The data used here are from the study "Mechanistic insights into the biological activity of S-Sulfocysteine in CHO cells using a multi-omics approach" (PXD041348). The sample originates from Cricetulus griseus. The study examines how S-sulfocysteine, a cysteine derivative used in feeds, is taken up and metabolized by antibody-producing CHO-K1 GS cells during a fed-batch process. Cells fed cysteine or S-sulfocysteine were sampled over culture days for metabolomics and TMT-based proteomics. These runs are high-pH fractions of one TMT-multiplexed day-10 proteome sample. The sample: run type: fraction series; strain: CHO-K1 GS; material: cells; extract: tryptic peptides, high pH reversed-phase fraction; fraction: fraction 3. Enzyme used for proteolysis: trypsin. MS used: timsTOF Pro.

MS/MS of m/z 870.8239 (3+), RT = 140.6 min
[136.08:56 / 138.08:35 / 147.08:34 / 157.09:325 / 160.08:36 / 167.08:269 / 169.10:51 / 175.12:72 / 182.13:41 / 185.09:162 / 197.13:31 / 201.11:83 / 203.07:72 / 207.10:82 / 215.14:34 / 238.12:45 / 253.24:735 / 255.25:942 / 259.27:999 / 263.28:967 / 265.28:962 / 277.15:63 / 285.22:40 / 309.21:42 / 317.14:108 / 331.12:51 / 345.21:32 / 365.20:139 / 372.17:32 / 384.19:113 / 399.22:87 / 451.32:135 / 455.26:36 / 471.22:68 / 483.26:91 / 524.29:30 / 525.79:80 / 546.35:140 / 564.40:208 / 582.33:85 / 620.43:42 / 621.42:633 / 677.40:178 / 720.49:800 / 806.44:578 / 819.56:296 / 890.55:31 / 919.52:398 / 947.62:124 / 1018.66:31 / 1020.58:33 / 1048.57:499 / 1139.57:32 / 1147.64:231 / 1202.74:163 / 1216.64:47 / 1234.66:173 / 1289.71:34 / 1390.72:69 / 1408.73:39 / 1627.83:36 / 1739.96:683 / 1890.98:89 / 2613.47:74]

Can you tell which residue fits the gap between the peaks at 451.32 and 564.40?
The gap amounts to 113.08; the matching residue is leucine or isoleucine (L/I) at residue mass 113.08.

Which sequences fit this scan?
[TMTpro]-QLMELEVSSSPSAQVVGLK[TMTpro]
Match probability: 0.99

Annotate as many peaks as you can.
y1+ at 451.32, y2+ at 564.40, y3+ at 621.42, y4+ at 720.49, y5+ at 819.56, y6+ at 947.62, y7+ at 1018.66, y9+ at 1202.74, b2+ at 546.35, b3+ at 677.40, b4+ at 806.44, b5+ at 919.52, b6+ at 1048.57, b7+ at 1147.64, b8+ at 1234.66, b10+ at 1408.73, b15+ at 1890.98, b8-H2O+ at 1216.64, b10-H2O+ at 1390.72, a6+ at 1020.58, internal-ELE at 372.17, internal-PSAQV at 483.26

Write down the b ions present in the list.
b2, b3, b4, b5, b6, b7, b8, b10 and b15.

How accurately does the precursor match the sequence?
With a calculated m/z of 870.8271, the error comes to -3.7 ppm.

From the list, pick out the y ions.
y1, y2, y3, y4, y5, y6, y7 and y9.